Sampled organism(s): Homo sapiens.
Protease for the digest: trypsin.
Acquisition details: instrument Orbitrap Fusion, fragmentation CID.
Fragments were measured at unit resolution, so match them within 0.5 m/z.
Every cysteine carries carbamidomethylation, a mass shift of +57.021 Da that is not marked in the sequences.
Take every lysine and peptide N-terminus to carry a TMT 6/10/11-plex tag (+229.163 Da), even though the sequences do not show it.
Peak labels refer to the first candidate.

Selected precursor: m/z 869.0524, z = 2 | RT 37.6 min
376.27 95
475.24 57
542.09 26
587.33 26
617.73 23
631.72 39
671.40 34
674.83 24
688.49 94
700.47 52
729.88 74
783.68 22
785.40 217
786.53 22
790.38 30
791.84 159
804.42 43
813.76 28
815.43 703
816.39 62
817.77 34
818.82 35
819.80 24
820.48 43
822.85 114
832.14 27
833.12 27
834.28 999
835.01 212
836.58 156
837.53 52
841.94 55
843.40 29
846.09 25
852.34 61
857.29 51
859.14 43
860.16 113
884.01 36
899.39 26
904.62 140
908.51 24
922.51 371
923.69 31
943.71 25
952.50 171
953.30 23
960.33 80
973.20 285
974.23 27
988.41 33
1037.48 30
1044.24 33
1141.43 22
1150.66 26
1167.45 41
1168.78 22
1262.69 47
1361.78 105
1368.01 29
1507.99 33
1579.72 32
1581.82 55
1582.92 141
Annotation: b3 815.43 | y6 922.51 | y5 785.40 | b4 952.50 | prec-H2O^2+ 860.16 | b8 1361.78 | y1 376.27 | y4 688.49 | b3 iso1 816.39 | y2 475.24 | b2 700.47 | b7 1262.69 | y4-NH3 671.40 | y6 iso1 923.69 | y7 1037.48 | b1 587.33 | y8 1150.66 | b4 iso1 953.30 | y5 iso1 786.53
Proposed peptide: KLDHPNVVK (firm, 99%)
Molecular formula: C71[13C]12H140N17[15N]3O19
Error: -0.9 ppm
Matched intensity: 39%
Bond coverage: 7 of 8
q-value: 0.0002
From protein: Calcium/calmodulin-dependent protein kinase kinase 2 (CAMKK2, Q96RR4)
Residues: 242-250